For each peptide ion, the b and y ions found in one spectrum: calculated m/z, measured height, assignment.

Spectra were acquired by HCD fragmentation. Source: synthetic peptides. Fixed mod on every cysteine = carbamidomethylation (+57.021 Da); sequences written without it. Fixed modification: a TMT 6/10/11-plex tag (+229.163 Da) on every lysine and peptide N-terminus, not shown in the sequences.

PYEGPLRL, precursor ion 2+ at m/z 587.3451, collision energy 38
<pre>
132.10:50 = y1
288.20:70 = y2
327.22:10 = b1
401.29:10 = y3
490.29:230 = b2
498.34:50 = y4
521.80:430 = b7++
555.36:870 = y5
619.33:700 = b3
676.35:1000 = b4
684.40:80 = y6
773.40:40 = b5
847.47:110 = y7
886.49:260 = b6
</pre>

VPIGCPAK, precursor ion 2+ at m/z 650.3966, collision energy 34
<pre>
329.24:1000 = b1
376.28:100 = y1
426.29:30 = b2
447.31:10 = y2
486.28:190 = y7++
539.38:40 = b3
544.37:320 = y3
596.40:20 = b4
704.40:40 = y4
756.43:40 = b5
761.42:140 = y5
874.50:20 = y6
971.55:520 = y7
</pre>

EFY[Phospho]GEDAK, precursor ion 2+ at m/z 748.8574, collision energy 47
<pre>
359.21:1000 = b1
376.28:320 = y1
447.31:630 = y2
506.28:370 = b2
562.34:110 = y3
691.38:20 = y4
748.40:80 = y5
806.33:50 = b4
935.37:40 = b5
1050.40:100 = b6
</pre>

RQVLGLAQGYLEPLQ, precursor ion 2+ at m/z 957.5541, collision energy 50
<pre>
147.08:1000 = y1
260.16:440 = y2
357.21:70 = y3
386.27:380 = b1
484.32:200 = b7++
514.33:100 = b2
548.35:170 = b8++
576.86:70 = b9++
613.40:70 = b3
726.48:50 = b4
783.50:220 = b5
896.59:120 = b6
967.62:120 = b7
1095.68:30 = b8
1152.71:40 = b9
</pre>

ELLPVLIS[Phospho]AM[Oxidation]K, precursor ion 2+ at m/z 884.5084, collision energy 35
<pre>
359.21:310 = b1
376.28:210 = y1
472.30:620 = b2
523.31:20 = y2
585.38:1000 = b3
594.35:60 = y3
682.43:40 = b4
781.50:160 = b5
894.59:130 = b6
1007.67:60 = b7
1183.64:40 = y8
</pre>

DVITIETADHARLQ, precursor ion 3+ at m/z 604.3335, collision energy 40
<pre>
147.08:160 = y1
208.63:20 = y3++
260.16:60 = y2
312.68:210 = y5++
345.20:380 = b1
370.20:60 = y6++
416.26:310 = y3
444.27:930 = b2
456.24:50 = y8++
487.30:360 = y4
557.35:850 = b3
624.36:810 = y5
658.40:1000 = b4
739.38:240 = y6
771.48:190 = b5
810.42:230 = y7
900.52:100 = b6
911.47:240 = y8
1040.51:140 = y9
1153.60:40 = y10
1187.64:30 = b9
</pre>

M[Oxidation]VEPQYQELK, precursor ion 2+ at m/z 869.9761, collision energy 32
<pre>
376.28:385 = y1
377.21:231 = b1
476.27:115 = b2
489.36:308 = y2
567.82:77 = y7++
605.32:385 = b3
618.40:154 = y3
746.46:154 = y4
830.43:38 = b5
909.52:231 = y5
993.49:38 = b6
1134.64:1000 = y7
1250.59:38 = b8
1263.68:192 = y8
1362.75:154 = y9
</pre>

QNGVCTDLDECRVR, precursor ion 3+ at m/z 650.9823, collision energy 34
<pre>
175.12:290 = y1
215.65:20 = y3++
274.19:60 = y2
295.66:310 = y4++
358.23:140 = b1
360.18:730 = y5++
417.70:50 = y6++
472.27:80 = b2
474.24:1000 = y7++
529.29:270 = b3
531.75:20 = y8++
582.28:30 = y9++
590.32:20 = y4
628.36:360 = b4
662.29:30 = y10++
719.36:50 = y5
740.34:40 = y12++
788.39:60 = b5
797.36:80 = y13++
834.39:30 = y6
839.38:90 = b12++
888.91:60 = b13++
947.47:20 = y7
1004.47:220 = b7
1117.55:10 = b8
1232.58:80 = b9
1361.62:10 = b10
</pre>

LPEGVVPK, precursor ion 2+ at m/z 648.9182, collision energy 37
<pre>
343.25:570 = b1
376.28:90 = y1
440.31:10 = b2
473.33:1000 = y2
477.79:20 = y7++
569.35:50 = b3
572.40:140 = y3
626.37:60 = b4
671.47:10 = y4
725.44:140 = b5
728.49:80 = y5
824.51:120 = b6
857.53:20 = y6
954.58:270 = y7
</pre>

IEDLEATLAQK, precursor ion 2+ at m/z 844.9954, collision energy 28
<pre>
343.25:420 = b1
376.28:390 = y1
472.30:300 = b2
504.33:310 = y2
575.37:410 = y3
587.32:1000 = b3
688.46:200 = y4
700.41:210 = b4
789.50:240 = y5
829.45:460 = b5
860.54:380 = y6
900.49:240 = b6
989.58:200 = y7
1001.54:140 = b7
1102.67:550 = y8
1114.62:140 = b8
1185.66:180 = b9
1217.69:130 = y9
1313.71:100 = b10
1346.74:200 = y10
</pre>

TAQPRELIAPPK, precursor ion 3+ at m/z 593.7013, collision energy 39
<pre>
237.17:70 = y2++
285.69:290 = y3++
331.22:130 = b1
376.28:630 = y1
392.24:200 = b5++
402.26:160 = b2
456.76:190 = b6++
473.33:710 = y2
513.30:250 = b7++
530.31:620 = b3
569.84:290 = b8++
570.38:1000 = y3
605.36:400 = b9++
625.40:90 = y9++
641.42:370 = y4
653.89:120 = b10++
689.42:40 = y10++
702.41:40 = b11++
724.94:100 = y11++
754.50:50 = y5
867.59:20 = y6
996.63:30 = y7
1025.59:40 = b7
1138.68:40 = b8
1209.72:110 = b9
</pre>